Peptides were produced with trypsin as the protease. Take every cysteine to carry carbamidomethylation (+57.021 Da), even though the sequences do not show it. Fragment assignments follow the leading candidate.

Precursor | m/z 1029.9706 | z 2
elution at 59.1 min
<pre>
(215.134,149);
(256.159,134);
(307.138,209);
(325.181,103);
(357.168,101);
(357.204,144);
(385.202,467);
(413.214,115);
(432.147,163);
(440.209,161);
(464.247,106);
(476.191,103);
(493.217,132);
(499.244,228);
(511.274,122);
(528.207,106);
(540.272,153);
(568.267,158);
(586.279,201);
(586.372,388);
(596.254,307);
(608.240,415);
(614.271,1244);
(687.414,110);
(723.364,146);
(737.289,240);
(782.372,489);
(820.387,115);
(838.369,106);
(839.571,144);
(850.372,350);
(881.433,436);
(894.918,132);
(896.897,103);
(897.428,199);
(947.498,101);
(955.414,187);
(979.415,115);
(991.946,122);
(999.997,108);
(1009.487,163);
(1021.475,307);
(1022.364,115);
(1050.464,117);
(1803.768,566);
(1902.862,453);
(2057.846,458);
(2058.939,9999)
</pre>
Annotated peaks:
- 307.138: y2+
- 493.217: y3+
- 608.240: y4+
- 737.289: y5+
- 850.372: y6+
- 979.415: y7+
- 1050.464: y8+
- 1803.768: y16+
- 1902.862: y17+
- 256.159: b3+
- 385.202: b4+
- 499.244: b6+
- 614.271: b7+
- 782.372: b9+
- 881.433: b10+
- 1009.487: b11+
- 476.191: y3-NH3+
- 596.254: b7-H2O+
- 586.279: a7+
- 1021.475: p-NH3++
- 2058.939: p+
Suggested sequence: GVVEGGDPAVQAEIEDWCK, probability 99%
Modifications: only the fixed ones
Elemental formula: C88H135N23O32S
Precursor mass error: -4.7 ppm
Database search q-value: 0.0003
Order not fixed by the main ion series: G1-V2, P8-A9, C18-K19